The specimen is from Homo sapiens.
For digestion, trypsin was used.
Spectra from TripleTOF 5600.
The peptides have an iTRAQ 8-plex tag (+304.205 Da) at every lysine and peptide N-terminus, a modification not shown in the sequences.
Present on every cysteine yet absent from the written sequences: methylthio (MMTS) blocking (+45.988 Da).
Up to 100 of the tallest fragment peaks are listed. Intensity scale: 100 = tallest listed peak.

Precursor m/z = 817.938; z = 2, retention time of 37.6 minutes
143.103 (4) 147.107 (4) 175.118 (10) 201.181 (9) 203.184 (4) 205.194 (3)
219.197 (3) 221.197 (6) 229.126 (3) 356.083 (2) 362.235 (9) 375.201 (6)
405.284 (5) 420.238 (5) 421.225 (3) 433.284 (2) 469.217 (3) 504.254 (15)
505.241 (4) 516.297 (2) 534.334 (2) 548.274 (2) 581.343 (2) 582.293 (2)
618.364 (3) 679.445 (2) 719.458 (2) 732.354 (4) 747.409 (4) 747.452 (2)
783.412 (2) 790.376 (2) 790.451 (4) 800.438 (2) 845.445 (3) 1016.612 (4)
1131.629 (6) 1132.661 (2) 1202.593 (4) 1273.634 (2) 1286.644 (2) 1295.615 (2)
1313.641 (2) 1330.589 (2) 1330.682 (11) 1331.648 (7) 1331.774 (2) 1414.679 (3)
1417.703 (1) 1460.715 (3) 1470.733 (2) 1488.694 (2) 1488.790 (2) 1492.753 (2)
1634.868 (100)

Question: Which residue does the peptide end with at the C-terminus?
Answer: Arginine, i.e. R.

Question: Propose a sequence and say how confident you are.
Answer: GATQQILDEAER
P(correct): 99%

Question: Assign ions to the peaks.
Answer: y1 (175.118) | y3 (375.201) | y6 (732.354) | y7 (845.445) | y10 (1202.593) | y11 (1273.634) | b1 (362.235) | b5 (790.451) | b7 (1016.612) | b8 (1131.629) | a2 (405.284) | parent (1634.868)

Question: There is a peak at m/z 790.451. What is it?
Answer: The ion b5 accounts for m/z 790.451: the first 5 residues (GATQQ), charge 1+.

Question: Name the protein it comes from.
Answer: T-complex protein 1 subunit beta (CCT2, P78371), residues 377 to 388.

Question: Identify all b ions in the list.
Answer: b1, b5, b7 and b8.

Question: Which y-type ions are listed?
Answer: y1, y3, y6, y7, y10 and y11.